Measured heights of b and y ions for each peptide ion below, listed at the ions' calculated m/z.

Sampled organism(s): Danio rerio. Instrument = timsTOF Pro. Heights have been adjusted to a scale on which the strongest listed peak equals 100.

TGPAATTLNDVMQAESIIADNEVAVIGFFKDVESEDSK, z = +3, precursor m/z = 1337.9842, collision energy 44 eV
234.145 90 = y2 / 327.166 50 = b4 / 398.203 98 = b5 / 478.214 100 = y4 / 499.251 26 = b6
565.246 52 = y5 / 600.299 57 = b7 / 694.289 21 = y6 / 713.383 86 = b8 / 942.453 26 = b10
1041.521 21 = b11 / 1486.216 45 = y27^2+

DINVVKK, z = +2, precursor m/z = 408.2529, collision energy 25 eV
147.113 64 = y1 / 275.208 35 = y2 / 343.161 20 = b3 / 374.276 42 = y3 / 442.230 80 = b4
473.345 33 = y4 / 541.298 9 = b5 / 587.388 100 = y5 / 700.472 57 = y6

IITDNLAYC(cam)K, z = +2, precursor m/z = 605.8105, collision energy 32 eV
227.175 34 = b2 / 307.143 61 = y2 / 470.207 100 = y3 / 541.244 66 = y4 / 557.293 12 = b5
654.328 20 = y5 / 670.377 49 = b6 / 741.414 10 = b7 / 768.371 50 = y6 / 883.398 37 = y7
984.445 69 = y8 / 1097.530 20 = y9

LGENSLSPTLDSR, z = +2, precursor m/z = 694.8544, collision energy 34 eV
262.151 30 = y2 / 300.155 18 = b3 / 377.178 27 = y3 / 414.198 15 = b4 / 490.262 22 = y4
501.230 28 = b5 / 591.310 8 = y5 / 614.314 13 = b6 / 688.362 60 = y6 / 701.346 24 = b7
775.394 100 = y7 / 888.479 22 = y8 / 899.447 17 = b9 / 975.511 66 = y9 / 1012.531 5 = b10
1089.553 23 = y10 / 1214.590 20 = b12 / 1218.596 7 = y11 / 1275.618 5 = y12

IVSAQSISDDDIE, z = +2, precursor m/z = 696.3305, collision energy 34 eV
261.145 25 = y2 / 300.192 67 = b3 / 371.229 53 = b4 / 376.171 100 = y3 / 491.198 27 = y4
499.287 30 = b5 / 586.320 58 = b6 / 693.257 57 = y6 / 699.404 31 = b7 / 786.436 21 = b8
806.341 11 = y7 / 893.373 12 = y8 / 1016.490 43 = b10 / 1131.516 26 = b11